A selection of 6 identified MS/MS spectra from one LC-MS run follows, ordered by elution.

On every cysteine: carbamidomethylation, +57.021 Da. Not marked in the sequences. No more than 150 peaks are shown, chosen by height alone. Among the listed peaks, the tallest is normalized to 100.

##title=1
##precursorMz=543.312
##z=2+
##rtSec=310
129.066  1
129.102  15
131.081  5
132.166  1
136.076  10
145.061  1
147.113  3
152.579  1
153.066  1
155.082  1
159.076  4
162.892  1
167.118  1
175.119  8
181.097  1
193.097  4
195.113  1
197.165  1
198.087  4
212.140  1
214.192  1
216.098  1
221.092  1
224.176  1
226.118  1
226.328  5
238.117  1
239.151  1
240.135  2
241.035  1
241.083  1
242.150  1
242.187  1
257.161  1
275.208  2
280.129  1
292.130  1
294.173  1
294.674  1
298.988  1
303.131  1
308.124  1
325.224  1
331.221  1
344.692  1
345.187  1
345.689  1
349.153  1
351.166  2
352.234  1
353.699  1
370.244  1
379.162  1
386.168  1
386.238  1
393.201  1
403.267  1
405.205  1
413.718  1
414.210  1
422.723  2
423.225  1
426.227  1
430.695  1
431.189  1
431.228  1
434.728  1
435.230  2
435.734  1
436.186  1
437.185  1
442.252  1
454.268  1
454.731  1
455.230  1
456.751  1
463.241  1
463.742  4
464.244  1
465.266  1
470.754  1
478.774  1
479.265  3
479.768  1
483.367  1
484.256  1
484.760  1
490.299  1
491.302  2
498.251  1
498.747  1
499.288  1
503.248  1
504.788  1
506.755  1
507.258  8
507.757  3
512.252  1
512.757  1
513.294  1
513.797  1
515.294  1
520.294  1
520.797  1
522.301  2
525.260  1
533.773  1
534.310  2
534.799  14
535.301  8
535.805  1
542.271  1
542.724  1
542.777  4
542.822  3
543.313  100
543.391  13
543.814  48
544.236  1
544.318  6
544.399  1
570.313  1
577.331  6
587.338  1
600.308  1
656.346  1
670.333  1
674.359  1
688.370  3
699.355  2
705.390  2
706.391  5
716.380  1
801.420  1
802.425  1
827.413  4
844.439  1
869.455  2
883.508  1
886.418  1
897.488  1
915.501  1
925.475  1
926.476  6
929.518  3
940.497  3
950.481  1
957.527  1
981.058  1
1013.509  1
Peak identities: y1+ (175.12) | a2+ (214.19) | b2-H2O+ (224.18) | b2+ (242.19) | y4++ (294.17) | y4++ 13C (294.67) | y2+ (331.22) | b3-H2O+ (352.23) | b3+ (370.24) | QEQ internal (386.17) | y6-H2O++ (413.72) | y6-NH3++ (414.21) | y6++ (422.72) | y6++ 13C (423.23) | y3-NH3+ (442.25) | y7-NH3++ (470.75) | y7++ (479.27) | y7++ 13C (479.77) | b4+ (499.29) | prec-H2O++ (534.31) | prec-NH3++ (534.80) | prec-NH3++ 13C (535.30) | prec-NH3++ 13C2 (535.81) | EQQR internal (542.27) | prec++ (543.31) | prec++ 13C (543.81) | prec++ 13C2 (544.32) | y4-NH3+ (570.31) | y4+ (587.34) | y5-NH3+ (699.36) | y5+ (716.38) | y6-NH3+ (827.41) | y6+ (844.44) | y7-NH3+ (940.50) | y7+ (957.53)
Ranking:
- KLQEQQRR - 0.99

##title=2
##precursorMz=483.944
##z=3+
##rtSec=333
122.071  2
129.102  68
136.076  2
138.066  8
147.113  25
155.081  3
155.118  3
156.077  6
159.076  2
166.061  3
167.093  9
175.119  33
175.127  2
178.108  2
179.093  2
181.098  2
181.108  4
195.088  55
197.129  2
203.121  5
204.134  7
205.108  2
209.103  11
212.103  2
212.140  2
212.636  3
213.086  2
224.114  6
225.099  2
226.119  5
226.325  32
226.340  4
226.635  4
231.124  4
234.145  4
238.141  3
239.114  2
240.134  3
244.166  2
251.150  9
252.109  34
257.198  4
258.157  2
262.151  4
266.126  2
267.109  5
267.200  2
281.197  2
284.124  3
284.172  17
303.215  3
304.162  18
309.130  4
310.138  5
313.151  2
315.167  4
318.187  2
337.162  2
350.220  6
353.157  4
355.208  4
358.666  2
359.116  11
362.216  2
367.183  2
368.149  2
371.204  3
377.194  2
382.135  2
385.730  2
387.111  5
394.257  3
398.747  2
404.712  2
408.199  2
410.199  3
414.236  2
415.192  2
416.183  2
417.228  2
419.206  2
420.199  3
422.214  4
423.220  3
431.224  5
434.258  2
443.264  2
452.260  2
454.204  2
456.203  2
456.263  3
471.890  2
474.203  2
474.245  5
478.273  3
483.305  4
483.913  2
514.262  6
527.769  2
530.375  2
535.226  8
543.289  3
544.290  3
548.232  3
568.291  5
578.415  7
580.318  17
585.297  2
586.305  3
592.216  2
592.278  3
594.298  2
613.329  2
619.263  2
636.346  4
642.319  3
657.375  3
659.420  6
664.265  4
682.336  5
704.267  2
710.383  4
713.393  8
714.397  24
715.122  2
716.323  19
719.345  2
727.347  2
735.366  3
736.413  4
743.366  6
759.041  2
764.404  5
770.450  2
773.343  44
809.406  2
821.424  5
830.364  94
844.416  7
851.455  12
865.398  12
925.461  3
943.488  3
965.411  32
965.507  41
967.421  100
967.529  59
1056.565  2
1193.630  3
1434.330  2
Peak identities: b2++ (129.10) | y1+ (147.11) | b2+ (257.20) | y2+ (284.17) | y5-NH3++ (313.15) | b3+ (394.26) | prec-NH3+++ (478.27) | y4+ (514.26) | y5+ (642.32) | y6+ (743.37) | y7+ (844.42) | y8+ (943.49) | y9+ (1056.57) | y10+ (1193.63)
Ranking:
- KKHLVTTQTEHK - 0.90
Probably mixed in: HGGPADEER/2 at m/z 484.21, with y1+ (175.12) | b2+ (195.09) | b3+ (252.11) | y2+ (304.16) | b5+ (420.20) | b6+ (535.23) | y4+ (548.23) | b7+ (664.27) | y6+ (716.32) | y7+ (773.34) | y8+ (830.36)

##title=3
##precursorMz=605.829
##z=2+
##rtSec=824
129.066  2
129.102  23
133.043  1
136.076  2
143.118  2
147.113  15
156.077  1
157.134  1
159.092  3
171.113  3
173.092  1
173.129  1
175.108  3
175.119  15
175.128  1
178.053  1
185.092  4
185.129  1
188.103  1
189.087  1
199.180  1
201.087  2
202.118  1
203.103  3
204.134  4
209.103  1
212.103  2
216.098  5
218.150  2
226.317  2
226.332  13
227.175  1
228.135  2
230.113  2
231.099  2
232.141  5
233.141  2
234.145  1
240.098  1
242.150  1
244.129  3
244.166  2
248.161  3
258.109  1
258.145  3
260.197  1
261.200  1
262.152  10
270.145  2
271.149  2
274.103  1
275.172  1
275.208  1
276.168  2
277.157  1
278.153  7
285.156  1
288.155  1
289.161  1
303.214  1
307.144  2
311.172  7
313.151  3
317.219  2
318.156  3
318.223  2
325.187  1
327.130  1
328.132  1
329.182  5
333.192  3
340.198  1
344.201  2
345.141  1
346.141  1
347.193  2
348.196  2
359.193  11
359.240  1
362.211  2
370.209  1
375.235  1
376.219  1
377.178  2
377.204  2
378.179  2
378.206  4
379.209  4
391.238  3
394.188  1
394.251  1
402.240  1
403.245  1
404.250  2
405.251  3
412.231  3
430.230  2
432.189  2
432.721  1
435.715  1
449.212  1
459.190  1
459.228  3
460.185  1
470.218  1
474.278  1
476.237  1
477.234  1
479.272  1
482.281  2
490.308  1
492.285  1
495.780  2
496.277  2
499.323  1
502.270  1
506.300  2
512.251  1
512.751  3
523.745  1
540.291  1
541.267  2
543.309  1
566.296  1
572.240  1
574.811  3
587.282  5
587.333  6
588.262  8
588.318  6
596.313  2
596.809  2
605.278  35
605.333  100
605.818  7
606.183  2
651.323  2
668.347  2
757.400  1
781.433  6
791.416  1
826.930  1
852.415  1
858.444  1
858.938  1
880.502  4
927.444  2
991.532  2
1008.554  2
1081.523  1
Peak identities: y1-H2O+ (129.10) | y1+ (147.11) | a2+ (175.11) | b2-H2O+ (185.09) | b2+ (203.10) | y2-NH3+ (258.15) | y2+ (275.17) | b3-H2O+ (313.15) | y3+ (412.23) | b4+ (430.23) | y4+ (540.29) | b5+ (543.31) | y5-NH3+ (651.32) | y5+ (668.35) | y6+ (781.43) | y7+ (880.50) | y8-NH3+ (991.53) | y8+ (1008.55)
Ranking:
- TTQVIQQHQK - 0.99

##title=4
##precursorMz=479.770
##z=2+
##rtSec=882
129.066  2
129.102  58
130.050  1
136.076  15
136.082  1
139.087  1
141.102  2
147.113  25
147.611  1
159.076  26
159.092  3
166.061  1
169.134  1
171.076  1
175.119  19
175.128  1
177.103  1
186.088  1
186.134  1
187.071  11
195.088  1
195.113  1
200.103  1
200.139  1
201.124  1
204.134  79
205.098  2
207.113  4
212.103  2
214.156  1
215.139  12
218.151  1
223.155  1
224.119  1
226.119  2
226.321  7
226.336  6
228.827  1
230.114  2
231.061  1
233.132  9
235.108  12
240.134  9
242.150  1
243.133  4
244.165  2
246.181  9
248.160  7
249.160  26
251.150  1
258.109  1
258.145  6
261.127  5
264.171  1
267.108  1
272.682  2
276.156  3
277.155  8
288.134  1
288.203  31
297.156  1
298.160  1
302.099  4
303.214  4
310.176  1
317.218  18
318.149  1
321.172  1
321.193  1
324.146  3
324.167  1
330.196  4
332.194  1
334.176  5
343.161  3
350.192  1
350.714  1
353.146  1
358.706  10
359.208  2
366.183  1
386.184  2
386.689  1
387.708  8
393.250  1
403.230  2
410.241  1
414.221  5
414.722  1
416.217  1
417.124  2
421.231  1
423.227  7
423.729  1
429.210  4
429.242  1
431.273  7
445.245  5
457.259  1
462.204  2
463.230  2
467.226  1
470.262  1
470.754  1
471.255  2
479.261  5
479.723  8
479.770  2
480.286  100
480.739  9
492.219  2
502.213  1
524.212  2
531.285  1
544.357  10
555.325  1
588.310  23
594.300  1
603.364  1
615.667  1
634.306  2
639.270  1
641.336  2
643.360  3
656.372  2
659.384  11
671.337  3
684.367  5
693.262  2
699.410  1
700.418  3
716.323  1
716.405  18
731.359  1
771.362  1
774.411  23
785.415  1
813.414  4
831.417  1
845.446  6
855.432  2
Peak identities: y1+ (175.12) | a2+ (215.14) | b2+ (243.13) | y2+ (288.20) | y6-NH3++ (350.19) | y6++ (358.71) | y6++ 13C (359.21) | y3+ (403.23) | b4-H2O+ (410.24) | y7-H2O++ (414.22) | y7-H2O++ 13C (414.72) | y7++ (423.23) | y7++ 13C (423.73) | KGQD internal (429.21) | prec-NH3++ (471.26) | prec++ (479.77) | y4+ (531.29) | y5+ (588.31) | b6+ (671.34) | y6+ (716.41) | y7+ (845.45)
Ranking:
- LEKGQDIR - 0.99
Probably mixed in: DADDLQKR/2 at m/z 480.74, with b2+ (187.07) | b3+ (302.10) | y2+ (303.21) | b4+ (417.12) | y3+ (431.27) | y4+ (544.36) | y5+ (659.38) | y6+ (774.41)

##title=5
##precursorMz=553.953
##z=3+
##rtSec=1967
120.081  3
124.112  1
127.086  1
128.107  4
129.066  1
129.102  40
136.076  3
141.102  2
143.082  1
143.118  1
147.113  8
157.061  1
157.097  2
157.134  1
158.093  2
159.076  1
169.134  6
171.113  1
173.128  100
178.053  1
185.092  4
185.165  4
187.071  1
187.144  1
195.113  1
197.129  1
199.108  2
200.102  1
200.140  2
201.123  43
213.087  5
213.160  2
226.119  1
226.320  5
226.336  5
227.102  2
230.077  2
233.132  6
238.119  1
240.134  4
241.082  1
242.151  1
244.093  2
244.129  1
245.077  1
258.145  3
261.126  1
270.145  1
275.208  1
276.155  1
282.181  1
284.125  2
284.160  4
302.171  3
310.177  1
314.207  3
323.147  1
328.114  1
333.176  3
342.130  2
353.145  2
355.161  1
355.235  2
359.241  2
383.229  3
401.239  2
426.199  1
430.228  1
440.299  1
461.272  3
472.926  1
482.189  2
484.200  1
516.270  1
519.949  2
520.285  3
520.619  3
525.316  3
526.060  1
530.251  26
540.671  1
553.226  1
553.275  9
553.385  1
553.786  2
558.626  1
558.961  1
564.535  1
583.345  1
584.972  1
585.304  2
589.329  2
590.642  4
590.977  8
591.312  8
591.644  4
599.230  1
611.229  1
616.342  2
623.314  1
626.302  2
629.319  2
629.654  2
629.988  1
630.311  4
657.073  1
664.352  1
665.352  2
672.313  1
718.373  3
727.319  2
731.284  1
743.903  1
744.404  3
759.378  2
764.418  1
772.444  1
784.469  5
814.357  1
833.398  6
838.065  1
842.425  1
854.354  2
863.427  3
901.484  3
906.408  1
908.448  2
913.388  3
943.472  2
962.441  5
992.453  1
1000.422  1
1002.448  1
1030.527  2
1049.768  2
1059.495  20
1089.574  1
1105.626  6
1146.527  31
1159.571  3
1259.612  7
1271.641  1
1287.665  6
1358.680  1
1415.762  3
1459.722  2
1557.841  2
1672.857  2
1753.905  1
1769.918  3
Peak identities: y1-H2O+ (129.10) | y1+ (147.11) | SP-CO internal (157.10) | GE-CO internal (159.08) | a2+ (173.13) | SP internal (185.09) | VI-CO internal (185.17) | GE internal (187.07) | PE-CO internal (199.11) | b2+ (201.12) | VI internal (213.16) | PE internal (227.10) | ED internal (245.08) | y2-H2O+ (258.15) | y2+ (276.16) | b3-H2O+ (284.16) | b3+ (302.17) | TVI internal (314.21) | y3+ (333.18) | PED internal (342.13) | b4-H2O+ (383.23) | b4+ (401.24) | y4+ (461.27) | y9++ (530.25) | b6-H2O+ (583.35) | y5+ (589.33) | PEDEQ internal (599.23) | y11++ (630.31) | y6+ (718.37) | y7+ (833.40) | y8+ (962.44) | y9+ (1059.50) | y10+ (1146.53) | y11+ (1259.61) | y12+ (1358.68) | y13+ (1459.72)
Ranking:
- TVTVISPEDEQKGEK - 0.99

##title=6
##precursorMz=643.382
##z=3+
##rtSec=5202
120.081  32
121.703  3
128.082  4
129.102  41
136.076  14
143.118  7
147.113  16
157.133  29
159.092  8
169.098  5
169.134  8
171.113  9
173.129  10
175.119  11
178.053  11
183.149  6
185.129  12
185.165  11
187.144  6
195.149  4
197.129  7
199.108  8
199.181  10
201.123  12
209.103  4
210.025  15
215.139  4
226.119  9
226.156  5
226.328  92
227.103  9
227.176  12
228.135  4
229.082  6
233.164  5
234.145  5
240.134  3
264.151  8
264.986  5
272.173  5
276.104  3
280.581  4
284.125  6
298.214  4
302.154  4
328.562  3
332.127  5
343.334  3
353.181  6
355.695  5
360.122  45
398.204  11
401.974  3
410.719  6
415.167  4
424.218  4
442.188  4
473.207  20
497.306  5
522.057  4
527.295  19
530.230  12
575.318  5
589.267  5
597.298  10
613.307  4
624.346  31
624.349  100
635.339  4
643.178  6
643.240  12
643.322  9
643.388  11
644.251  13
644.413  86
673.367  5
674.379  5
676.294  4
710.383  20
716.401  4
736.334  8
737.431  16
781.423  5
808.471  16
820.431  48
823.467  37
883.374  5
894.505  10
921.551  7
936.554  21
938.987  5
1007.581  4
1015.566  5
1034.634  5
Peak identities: a2+ (157.13) | y1+ (175.12) | b2+ (185.13) | y5++ (264.15) | y2+ (272.17) | y5+ (527.30) | y6+ (624.35) | b8+ (710.38) | y7+ (737.43) | b9+ (781.42) | y8+ (808.47) | b10+ (894.51) | y9+ (921.55) | b11+ (1007.58) | y10+ (1034.63)
Ranking:
- ALPTAQAGALLLALPPASPR - 0.99

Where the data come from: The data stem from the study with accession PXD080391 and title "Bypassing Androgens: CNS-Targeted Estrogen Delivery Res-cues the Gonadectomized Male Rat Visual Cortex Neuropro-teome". The sample material stems from Rattus norvegicus. Peptides were produced with trypsin as the protease. The measurements were made on Orbitrap Exploris 480.